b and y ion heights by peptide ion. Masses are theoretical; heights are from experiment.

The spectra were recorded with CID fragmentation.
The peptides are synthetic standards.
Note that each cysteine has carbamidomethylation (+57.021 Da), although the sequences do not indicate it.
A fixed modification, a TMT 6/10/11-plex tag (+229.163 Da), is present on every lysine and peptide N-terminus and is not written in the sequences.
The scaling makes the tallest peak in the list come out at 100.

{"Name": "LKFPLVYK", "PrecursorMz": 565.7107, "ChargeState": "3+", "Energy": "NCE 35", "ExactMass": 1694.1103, "masses": [188.642, 343.254, 350.760, 376.276, 424.294, 472.820, 498.310, 529.362, 539.339, 578.897, 638.407, 660.428, 676.939, 700.512, 751.492, 847.581, 848.544, 995.613, 1057.717, 1156.786, 1319.849], "heights": [1, 17, 41, 37, 100, 17, 1, 94, 81, 58, 52, 16, 39, 8, 13, 12, 63, 10, 4, 4, 1], "assignment": ["y(1)^2", "b(1)", "b(2)^2", "y(1)", "b(3)^2", "b(4)^2", "y(6)^2", "b(5)^2", "y(2)", "b(6)^2", "y(3)", "b(7)^2", "y(7)^2", "b(2)", "y(4)", "b(3)", "y(5)", "y(6)", "b(5)", "b(6)", "b(7)"]}

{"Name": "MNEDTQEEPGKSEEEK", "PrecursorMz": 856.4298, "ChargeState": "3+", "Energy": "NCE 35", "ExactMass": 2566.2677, "masses": [361.211, 376.276, 475.254, 505.318, 604.296, 632.861, 634.361, 681.387, 719.323, 745.909, 763.404, 810.430, 820.371, 859.427, 874.459, 902.943, 924.983, 948.429, 967.464, 982.497, 1031.986, 1047.018, 1077.472, 1096.507, 1104.039, 1206.515, 1207.693, 1264.715, 1360.589, 1361.768, 1490.810, 1619.853], "heights": [5, 11, 5, 10, 16, 5, 13, 86, 51, 16, 5, 5, 6, 7, 3, 5, 40, 8, 13, 7, 16, 5, 20, 20, 15, 100, 51, 2, 2, 12, 1, 1], "assignment": ["b(1)", "y(1)", "b(2)", "y(2)", "b(3)", "y(7)^2", "y(3)", "y(8)^2", "b(4)", "y(9)^2", "y(4)", "y(10)^2", "b(5)", "b(11)^2", "y(11)^2", "b(12)^2", "y(12)^2", "b(6)", "b(13)^2", "y(13)^2", "b(14)^2", "y(14)^2", "b(7)", "b(15)^2", "y(15)^2", "b(8)", "y(6)", "y(7)", "b(10)", "y(8)", "y(9)", "y(10)"]}

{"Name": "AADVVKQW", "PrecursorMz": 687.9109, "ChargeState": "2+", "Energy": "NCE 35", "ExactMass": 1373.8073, "masses": [301.207, 372.244, 487.271, 521.837, 586.340, 690.414, 789.482, 888.550, 1003.577, 1042.666, 1074.615], "heights": [11, 8, 78, 38, 100, 1, 14, 59, 11, 3, 14], "assignment": ["b(1)", "b(2)", "b(3)", "b(6)^2", "b(4)", "y(3)", "y(4)", "y(5)", "y(6)", "b(6)", "y(7)"]}

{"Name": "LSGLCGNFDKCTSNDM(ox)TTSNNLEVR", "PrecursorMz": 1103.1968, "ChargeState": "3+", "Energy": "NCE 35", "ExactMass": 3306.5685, "masses": [775.924, 831.432, 855.939, 932.480, 1007.000, 1033.527, 1058.004, 1064.514, 1180.563, 1193.582, 1354.599, 1439.652, 1453.180, 1483.168, 1517.701, 1567.236], "heights": [7, 7, 7, 14, 7, 7, 29, 100, 36, 71, 7, 7, 7, 21, 36, 14], "assignment": ["b(10)^2", "y(7)", "b(11)^2", "y(8)", "b(14)^2", "y(9)", "y(16)^2", "b(15)^2", "y(10)", "b(9)", "y(21)^2", "y(23)^2", "b(22)^2", "y(24)^2", "b(23)^2", "b(24)^2"]}

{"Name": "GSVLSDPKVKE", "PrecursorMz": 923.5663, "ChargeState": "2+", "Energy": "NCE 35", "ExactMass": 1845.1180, "masses": [374.224, 473.292, 505.318, 529.852, 586.376, 587.366, 604.387, 673.408, 780.474, 788.435, 850.040, 885.488, 1058.697, 1173.724, 1242.746, 1260.756, 1341.814, 1373.840], "heights": [2, 9, 3, 36, 7, 4, 3, 5, 1, 86, 17, 2, 100, 2, 1, 5, 2, 2], "assignment": ["b(2)", "b(3)", "y(2)", "y(5)^2", "b(4)", "y(6)^2", "y(3)", "b(5)", "y(10)^2", "b(6)", "b(10)^2", "b(7)", "y(5)", "y(6)", "b(8)", "y(7)", "b(9)", "y(8)"]}

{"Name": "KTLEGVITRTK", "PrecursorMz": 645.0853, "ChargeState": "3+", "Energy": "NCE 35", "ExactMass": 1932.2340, "masses": [294.218, 317.216, 344.742, 367.740, 376.276, 401.284, 424.282, 465.805, 473.816, 477.323, 494.316, 502.327, 543.850, 566.848, 587.428, 600.392, 623.390, 633.424, 650.916, 673.914, 688.476, 728.966, 734.472, 779.490, 801.560, 847.556, 930.602, 987.624, 1003.646, 1086.692, 1132.689, 1199.776], "heights": [2, 4, 4, 6, 28, 11, 2, 17, 4, 28, 43, 100, 38, 9, 21, 32, 40, 66, 4, 19, 4, 23, 6, 15, 9, 11, 45, 13, 6, 4, 6, 2], "assignment": ["b(1)^2", "y(3)^2", "b(2)^2", "y(4)^2", "y(1)", "b(3)^2", "y(5)^2", "b(4)^2", "y(6)^2", "y(2)", "b(5)^2", "y(7)^2", "b(6)^2", "y(8)^2", "b(1)", "b(7)^2", "y(9)^2", "y(3)", "b(8)^2", "y(10)^2", "b(2)", "b(9)^2", "y(4)", "b(10)^2", "b(3)", "y(5)", "b(4)", "b(5)", "y(7)", "b(6)", "y(8)", "b(7)"]}

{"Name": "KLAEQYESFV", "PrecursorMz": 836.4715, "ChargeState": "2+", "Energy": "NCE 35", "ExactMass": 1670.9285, "masses": [514.829, 587.428, 596.361, 644.293, 660.882, 700.512, 704.398, 771.549, 772.351, 777.932, 900.592, 901.394, 1028.651, 1191.714, 1320.756, 1407.788], "heights": [21, 8, 29, 1, 100, 4, 84, 7, 3, 51, 12, 4, 11, 6, 5, 2], "assignment": ["b(5)^2", "b(1)", "b(6)^2", "y(5)", "b(7)^2", "b(2)", "b(8)^2", "b(3)", "y(6)", "b(9)^2", "b(4)", "y(7)", "b(5)", "b(6)", "b(7)", "b(8)"]}